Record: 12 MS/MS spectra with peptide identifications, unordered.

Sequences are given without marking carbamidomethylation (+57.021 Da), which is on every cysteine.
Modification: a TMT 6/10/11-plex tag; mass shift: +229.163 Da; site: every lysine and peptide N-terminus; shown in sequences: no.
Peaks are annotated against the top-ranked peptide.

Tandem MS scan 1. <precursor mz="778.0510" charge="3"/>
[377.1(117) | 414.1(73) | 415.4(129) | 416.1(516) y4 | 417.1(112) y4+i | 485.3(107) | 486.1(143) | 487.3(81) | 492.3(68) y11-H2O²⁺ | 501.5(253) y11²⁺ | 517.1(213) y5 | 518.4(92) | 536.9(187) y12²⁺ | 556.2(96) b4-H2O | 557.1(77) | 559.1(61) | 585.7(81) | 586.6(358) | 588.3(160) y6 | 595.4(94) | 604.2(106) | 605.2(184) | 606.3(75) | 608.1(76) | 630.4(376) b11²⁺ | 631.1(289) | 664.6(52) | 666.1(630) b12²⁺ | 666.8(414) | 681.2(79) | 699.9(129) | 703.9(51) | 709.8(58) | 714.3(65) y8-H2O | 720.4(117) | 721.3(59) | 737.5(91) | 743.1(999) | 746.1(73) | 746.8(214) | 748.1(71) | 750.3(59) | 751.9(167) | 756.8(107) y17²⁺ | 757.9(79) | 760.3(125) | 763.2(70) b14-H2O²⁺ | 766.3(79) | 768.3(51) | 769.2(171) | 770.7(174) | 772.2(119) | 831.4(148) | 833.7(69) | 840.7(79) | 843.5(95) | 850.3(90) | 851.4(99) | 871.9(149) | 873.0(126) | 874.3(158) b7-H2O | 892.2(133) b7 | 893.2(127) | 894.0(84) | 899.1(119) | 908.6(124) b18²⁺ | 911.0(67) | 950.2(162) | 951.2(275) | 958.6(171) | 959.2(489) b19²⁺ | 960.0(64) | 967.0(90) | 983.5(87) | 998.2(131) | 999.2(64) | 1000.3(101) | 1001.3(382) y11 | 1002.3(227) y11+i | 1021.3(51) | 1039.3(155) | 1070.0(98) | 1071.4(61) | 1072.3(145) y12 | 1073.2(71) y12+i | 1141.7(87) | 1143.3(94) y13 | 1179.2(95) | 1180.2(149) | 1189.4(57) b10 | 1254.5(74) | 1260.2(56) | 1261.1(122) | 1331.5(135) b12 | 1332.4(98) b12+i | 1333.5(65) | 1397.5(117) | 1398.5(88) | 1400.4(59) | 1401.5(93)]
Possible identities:
* LSGSCSAPSLAAPDGGSATPGSR - strong, 90%
Precursor error: -0.7 ppm; Measured neutral mass: 2331.131 Da

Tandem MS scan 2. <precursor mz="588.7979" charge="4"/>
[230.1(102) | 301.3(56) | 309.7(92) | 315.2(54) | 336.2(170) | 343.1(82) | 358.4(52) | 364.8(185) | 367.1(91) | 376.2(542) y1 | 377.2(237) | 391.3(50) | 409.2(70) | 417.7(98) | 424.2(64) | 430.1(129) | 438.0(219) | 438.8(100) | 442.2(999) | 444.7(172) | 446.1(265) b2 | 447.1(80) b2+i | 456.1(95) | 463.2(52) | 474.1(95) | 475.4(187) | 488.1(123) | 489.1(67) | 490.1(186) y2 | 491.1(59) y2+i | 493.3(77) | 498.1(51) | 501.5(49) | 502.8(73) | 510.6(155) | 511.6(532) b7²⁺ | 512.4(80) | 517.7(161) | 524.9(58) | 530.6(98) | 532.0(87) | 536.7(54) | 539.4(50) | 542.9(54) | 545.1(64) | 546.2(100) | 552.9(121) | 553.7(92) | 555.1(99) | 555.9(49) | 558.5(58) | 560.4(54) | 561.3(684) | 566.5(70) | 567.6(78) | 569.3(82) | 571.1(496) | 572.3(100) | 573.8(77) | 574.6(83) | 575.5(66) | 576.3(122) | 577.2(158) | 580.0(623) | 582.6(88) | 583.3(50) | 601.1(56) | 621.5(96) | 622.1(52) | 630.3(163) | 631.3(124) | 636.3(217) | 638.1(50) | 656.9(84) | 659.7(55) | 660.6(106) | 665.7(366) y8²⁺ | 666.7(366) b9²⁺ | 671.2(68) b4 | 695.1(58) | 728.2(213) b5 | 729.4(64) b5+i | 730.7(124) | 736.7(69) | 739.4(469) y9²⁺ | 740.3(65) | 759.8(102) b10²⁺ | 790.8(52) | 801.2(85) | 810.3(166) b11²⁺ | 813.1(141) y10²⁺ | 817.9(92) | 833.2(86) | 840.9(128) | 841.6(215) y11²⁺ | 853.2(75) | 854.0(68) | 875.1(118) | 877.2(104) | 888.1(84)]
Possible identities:
* TDPQGFFFYWTDQNK - very strong, 99%
Precursor error: -0.1 ppm; Measured neutral mass: 2351.162 Da

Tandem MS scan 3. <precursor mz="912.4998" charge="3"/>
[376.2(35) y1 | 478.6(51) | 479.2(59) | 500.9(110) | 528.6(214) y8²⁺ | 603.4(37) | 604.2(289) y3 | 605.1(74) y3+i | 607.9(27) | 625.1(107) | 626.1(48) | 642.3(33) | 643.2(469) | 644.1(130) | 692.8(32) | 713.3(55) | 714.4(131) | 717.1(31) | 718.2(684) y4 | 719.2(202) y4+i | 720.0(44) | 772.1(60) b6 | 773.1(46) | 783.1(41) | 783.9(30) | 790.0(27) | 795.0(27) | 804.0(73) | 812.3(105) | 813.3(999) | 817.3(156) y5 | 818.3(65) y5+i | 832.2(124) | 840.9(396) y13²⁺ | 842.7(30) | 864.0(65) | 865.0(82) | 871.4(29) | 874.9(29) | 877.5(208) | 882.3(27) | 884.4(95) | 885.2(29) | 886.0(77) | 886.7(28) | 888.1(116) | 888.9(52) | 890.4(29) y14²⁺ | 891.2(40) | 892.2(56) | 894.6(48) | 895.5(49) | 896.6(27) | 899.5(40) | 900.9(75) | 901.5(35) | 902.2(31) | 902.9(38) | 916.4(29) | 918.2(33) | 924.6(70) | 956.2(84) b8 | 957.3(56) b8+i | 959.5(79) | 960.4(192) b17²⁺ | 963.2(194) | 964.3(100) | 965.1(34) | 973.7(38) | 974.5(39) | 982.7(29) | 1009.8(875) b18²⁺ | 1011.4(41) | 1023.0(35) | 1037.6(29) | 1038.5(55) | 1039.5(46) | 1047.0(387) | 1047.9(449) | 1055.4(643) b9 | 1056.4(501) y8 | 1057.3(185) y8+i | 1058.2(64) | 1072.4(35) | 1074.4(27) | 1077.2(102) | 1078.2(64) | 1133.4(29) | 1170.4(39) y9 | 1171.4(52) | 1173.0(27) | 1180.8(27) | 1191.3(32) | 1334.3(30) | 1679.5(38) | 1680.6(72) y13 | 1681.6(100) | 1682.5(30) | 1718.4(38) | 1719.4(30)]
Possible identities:
* ALAETGIAVPSYYNPAAVNPMK - very strong, 99%
Precursor error: +0.2 ppm; Measured neutral mass: 2734.478 Da

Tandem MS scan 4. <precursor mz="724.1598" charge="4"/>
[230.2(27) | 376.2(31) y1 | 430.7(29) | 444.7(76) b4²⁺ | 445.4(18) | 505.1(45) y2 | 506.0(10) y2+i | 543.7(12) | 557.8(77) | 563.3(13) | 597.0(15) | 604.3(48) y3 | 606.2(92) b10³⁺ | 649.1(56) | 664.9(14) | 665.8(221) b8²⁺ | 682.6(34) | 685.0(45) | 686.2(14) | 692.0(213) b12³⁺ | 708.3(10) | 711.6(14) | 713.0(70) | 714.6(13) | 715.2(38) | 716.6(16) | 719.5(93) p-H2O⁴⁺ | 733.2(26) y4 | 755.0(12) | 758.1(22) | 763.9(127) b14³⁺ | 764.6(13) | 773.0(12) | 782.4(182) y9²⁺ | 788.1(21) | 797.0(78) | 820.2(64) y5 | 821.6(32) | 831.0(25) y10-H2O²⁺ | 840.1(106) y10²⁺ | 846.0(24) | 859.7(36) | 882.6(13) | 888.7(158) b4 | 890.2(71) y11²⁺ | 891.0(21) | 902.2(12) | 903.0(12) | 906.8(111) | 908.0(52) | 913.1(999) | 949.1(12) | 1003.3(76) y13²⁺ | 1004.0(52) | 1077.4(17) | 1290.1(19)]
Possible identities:
* SLTKPETDKEQESEVEK - very strong, 99%
Precursor error: -0.1 ppm; Measured neutral mass: 2892.610 Da

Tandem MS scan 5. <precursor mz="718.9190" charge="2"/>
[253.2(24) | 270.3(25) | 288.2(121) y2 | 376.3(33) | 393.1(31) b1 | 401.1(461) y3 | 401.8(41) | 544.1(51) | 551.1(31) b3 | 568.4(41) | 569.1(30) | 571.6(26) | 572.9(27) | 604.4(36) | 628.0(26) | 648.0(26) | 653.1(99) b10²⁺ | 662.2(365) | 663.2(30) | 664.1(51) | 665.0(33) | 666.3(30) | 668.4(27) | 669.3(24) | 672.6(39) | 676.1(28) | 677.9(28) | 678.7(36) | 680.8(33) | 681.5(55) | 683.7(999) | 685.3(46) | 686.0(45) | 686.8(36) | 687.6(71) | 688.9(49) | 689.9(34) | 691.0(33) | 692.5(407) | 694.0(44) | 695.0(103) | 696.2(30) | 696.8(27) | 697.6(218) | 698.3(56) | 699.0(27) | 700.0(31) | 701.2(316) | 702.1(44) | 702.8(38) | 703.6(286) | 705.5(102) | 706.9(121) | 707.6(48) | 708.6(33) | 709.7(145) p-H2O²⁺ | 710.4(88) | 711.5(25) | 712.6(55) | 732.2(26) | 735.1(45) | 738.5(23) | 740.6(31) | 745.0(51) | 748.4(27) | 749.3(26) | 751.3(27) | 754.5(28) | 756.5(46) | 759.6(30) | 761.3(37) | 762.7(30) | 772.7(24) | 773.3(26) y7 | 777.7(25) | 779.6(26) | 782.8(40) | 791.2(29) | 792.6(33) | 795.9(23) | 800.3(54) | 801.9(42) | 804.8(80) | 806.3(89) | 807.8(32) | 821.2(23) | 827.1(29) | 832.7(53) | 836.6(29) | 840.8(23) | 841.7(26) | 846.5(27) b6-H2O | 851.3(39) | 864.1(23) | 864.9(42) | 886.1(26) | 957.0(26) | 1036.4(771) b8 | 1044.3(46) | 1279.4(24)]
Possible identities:
* YSALLSGDLRI - strong, 90%
Precursor error: -0.2 ppm; Measured neutral mass: 1435.823 Da

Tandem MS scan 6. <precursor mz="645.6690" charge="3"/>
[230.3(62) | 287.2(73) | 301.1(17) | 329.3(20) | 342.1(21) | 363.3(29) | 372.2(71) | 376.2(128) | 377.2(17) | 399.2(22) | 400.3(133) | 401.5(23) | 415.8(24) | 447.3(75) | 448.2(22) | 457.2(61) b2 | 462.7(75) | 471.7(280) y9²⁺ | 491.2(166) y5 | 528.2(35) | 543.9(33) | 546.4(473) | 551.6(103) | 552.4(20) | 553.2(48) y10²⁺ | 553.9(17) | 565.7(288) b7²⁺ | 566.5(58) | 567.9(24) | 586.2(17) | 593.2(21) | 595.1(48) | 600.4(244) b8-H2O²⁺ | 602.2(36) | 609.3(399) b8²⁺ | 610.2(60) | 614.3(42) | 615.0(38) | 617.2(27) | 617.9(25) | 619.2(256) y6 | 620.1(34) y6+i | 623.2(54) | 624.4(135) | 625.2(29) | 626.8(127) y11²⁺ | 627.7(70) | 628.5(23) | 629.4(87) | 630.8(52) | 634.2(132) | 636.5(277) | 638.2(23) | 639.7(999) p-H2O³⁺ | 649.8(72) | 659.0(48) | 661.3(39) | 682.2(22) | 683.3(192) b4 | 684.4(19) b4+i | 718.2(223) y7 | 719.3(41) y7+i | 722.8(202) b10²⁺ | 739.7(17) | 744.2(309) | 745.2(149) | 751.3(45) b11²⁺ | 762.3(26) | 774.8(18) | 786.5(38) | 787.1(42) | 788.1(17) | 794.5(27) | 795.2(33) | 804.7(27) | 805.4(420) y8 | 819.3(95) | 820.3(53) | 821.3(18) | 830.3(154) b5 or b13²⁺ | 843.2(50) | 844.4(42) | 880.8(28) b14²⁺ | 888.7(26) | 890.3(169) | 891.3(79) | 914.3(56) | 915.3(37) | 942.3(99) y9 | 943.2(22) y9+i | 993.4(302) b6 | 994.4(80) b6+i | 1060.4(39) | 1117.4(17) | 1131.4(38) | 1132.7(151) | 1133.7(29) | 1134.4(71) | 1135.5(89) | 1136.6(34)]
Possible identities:
* VQPEFYHSVQGASTR - very strong, 99%
Precursor error: +0.1 ppm; Measured neutral mass: 1933.985 Da

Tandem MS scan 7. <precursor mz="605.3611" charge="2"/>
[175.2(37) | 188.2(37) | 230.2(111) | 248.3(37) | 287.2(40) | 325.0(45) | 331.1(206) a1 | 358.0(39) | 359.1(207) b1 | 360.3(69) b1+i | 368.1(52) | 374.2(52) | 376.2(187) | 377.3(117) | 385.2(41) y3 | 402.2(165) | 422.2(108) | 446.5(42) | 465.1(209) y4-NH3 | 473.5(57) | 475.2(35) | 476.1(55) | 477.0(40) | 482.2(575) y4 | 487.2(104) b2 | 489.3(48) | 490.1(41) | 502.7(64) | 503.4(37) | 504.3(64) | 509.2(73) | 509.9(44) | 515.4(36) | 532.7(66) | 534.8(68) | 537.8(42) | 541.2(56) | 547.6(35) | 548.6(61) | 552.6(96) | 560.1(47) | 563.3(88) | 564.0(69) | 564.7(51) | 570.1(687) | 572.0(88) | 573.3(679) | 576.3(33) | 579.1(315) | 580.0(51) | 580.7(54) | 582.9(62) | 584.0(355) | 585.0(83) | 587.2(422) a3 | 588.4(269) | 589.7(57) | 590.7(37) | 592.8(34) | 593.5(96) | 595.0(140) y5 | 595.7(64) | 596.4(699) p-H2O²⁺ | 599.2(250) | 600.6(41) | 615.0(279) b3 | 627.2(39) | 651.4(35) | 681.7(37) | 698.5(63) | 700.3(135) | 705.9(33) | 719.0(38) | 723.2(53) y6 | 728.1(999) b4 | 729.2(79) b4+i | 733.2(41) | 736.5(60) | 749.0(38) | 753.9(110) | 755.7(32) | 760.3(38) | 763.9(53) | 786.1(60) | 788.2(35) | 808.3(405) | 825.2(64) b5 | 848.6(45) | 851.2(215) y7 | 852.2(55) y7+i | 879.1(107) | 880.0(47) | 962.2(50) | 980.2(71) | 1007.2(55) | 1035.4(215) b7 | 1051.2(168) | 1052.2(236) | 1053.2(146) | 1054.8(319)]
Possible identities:
* EQQLPPLR - strong, 95%
Precursor error: -0.3 ppm; Measured neutral mass: 1208.708 Da

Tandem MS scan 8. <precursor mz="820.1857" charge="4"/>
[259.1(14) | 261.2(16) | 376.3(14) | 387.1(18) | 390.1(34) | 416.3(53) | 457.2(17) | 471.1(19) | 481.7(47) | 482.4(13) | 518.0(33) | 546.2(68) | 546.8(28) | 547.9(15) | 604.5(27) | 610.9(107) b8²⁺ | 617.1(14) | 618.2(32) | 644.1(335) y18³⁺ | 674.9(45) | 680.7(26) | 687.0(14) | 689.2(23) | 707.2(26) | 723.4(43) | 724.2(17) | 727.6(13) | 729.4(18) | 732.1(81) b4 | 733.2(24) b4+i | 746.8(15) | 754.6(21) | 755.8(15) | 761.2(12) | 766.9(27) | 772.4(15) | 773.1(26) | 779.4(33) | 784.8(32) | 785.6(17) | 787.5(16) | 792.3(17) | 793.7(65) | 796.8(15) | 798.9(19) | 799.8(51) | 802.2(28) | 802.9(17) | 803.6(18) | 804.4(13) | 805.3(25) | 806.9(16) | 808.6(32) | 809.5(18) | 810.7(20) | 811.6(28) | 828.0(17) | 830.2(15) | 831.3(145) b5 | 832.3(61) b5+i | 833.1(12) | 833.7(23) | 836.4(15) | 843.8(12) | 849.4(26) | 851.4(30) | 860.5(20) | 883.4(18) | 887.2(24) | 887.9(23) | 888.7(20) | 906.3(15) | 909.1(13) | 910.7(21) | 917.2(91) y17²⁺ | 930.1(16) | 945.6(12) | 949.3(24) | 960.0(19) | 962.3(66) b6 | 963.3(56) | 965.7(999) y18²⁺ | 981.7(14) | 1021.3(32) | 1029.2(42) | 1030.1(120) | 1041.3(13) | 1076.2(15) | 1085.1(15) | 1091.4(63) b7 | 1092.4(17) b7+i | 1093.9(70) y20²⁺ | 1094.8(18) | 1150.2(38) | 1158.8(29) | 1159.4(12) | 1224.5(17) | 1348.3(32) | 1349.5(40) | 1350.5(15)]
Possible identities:
* QVFQVMEEQPPGTLVGTIPTRPGFTYR - strong, 90%
Precursor error: -0.9 ppm; Measured neutral mass: 3276.714 Da

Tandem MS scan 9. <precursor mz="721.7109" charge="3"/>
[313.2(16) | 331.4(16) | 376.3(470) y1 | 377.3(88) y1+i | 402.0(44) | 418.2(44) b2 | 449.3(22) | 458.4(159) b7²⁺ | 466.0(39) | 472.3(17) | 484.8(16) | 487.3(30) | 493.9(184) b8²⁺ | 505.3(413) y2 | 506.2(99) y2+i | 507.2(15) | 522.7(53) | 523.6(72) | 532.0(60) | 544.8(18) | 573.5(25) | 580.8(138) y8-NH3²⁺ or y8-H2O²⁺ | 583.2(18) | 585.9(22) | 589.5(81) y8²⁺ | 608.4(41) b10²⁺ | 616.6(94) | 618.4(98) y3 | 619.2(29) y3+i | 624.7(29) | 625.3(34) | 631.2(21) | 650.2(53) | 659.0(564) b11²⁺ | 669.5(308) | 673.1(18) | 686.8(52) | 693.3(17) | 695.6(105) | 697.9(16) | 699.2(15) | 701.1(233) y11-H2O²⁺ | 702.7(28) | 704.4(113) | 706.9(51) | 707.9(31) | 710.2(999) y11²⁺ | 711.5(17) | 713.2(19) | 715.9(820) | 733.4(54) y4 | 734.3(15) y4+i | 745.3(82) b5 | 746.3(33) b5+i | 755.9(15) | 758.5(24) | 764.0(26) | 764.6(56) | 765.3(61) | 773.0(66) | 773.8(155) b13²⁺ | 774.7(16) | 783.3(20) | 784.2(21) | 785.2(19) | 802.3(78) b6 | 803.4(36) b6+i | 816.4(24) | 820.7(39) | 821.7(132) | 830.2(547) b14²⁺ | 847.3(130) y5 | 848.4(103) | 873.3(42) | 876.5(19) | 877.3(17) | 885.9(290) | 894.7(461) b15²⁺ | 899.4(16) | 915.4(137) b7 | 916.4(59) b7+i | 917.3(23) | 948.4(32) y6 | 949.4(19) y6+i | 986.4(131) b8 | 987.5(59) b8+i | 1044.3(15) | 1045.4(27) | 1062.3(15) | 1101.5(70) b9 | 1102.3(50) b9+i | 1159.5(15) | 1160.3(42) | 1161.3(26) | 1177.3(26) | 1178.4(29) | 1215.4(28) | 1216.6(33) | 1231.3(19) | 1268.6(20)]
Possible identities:
* TSPTEGLADNTNDLEK - very strong, 99%
Precursor error: +0.0 ppm; Measured neutral mass: 2162.111 Da

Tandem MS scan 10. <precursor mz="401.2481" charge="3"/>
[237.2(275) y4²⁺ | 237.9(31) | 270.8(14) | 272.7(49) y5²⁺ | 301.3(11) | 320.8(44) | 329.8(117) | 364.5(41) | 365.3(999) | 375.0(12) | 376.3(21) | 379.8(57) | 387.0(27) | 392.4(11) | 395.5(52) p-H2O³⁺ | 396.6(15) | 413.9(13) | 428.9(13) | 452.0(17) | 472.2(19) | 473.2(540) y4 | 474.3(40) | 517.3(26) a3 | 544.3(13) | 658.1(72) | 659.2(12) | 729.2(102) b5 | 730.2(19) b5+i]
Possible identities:
* MLALAVAQR - strong, 90%
Precursor error: +0.8 ppm; Measured neutral mass: 1200.722 Da

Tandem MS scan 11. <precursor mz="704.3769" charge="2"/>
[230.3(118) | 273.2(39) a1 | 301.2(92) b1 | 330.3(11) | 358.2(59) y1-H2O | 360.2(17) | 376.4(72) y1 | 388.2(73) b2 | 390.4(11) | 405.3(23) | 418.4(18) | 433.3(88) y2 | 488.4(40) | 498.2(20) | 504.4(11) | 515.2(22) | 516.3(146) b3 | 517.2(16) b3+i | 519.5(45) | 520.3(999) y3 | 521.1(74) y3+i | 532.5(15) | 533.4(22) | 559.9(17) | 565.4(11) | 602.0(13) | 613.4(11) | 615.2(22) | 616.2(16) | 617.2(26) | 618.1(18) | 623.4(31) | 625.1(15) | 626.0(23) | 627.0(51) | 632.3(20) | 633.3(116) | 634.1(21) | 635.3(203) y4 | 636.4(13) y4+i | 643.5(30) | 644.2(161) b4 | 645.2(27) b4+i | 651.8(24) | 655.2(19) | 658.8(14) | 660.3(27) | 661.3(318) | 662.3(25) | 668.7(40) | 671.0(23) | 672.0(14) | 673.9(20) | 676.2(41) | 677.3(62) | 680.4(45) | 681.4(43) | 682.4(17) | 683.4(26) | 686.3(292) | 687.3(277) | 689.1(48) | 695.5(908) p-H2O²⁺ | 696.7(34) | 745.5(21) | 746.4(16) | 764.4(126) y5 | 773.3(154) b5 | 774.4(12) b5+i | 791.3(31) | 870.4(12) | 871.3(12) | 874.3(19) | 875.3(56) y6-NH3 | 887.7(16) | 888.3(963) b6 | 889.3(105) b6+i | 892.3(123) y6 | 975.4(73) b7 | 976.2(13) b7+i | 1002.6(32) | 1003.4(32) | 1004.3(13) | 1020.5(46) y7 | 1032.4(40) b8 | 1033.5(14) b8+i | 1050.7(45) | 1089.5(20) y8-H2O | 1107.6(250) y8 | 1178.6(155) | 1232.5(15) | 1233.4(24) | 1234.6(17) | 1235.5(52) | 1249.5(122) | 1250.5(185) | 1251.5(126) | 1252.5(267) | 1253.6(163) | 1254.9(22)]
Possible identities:
* ASQQEDSGK - very strong, 99%
Precursor error: -1.0 ppm; Measured neutral mass: 1406.739 Da

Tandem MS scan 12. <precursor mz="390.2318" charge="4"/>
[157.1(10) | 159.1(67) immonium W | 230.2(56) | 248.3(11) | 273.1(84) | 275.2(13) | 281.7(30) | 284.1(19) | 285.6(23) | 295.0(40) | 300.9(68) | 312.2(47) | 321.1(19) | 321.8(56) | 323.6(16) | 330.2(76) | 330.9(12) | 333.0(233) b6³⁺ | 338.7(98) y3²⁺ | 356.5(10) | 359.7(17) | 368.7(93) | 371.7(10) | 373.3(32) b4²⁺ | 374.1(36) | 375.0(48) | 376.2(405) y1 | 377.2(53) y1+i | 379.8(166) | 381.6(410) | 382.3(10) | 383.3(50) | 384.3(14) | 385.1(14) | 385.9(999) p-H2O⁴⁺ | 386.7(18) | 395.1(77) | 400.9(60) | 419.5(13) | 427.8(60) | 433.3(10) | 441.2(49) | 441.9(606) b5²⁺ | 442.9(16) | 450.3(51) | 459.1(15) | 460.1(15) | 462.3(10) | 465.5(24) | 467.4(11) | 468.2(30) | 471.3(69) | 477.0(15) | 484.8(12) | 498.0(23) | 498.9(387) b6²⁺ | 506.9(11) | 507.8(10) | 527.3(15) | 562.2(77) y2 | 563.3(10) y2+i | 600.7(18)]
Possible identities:
* RVPYHNWK - strong, 90%
Precursor error: -0.0 ppm; Measured neutral mass: 1556.898 Da

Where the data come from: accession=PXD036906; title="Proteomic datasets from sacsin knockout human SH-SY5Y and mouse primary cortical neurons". Material from Mus musculus was analysed. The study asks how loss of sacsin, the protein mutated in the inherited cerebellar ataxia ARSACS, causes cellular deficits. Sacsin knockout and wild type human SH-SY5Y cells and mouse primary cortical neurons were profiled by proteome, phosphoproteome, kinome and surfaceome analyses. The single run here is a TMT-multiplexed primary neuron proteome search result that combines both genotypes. Digestion: trypsin. MS/MS fragmentation: CID. MS2 resolution: low (0.5 m/z tolerance).